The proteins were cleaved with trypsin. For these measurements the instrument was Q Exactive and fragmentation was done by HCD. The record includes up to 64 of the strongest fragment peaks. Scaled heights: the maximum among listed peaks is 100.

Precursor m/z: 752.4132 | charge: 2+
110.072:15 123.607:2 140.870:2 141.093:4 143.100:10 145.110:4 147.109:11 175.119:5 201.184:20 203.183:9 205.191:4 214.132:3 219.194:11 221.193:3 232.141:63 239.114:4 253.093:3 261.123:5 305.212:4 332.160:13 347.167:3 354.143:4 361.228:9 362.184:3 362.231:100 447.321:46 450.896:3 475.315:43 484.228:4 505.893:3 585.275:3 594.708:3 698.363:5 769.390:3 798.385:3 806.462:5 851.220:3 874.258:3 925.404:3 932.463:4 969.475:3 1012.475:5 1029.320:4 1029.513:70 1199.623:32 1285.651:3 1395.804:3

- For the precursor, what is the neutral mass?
  1502.812 Da, obtained as 2 × (m/z − 1.00728).

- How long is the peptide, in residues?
  A total of 11 residues.

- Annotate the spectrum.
  y1 +R 175.119
y2 +G 232.141
y3 +D 347.167
y4 +H 484.228
y5 +T 585.275
y6 +I 698.363
y7 +A 769.390
y8 +Y 932.463
y9 +P 1029.513
b1 +[+304.2054]-G 362.231
b2 +I 475.315
b5 +PYA 806.462
y2-18 214.132
y9-17 1012.475
a2 447.321
int. TH 239.114
int. HD 253.093
int. PY 261.123
int. PYA 332.160
int. THD 354.143
immonium H 110.072
intact tag 305.212

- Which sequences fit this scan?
  [+304.2054]-GIPYAITHDGR
Match probability: 0.99

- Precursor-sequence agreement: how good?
  Against the calculated m/z of 752.4147, the error is -2.0 ppm.

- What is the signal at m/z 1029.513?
  m/z 1029.513 is assigned as y9, that is, the last 9 residues (PYAITHDGR), charge 1+.

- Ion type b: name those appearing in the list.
  b1, b2 and b5.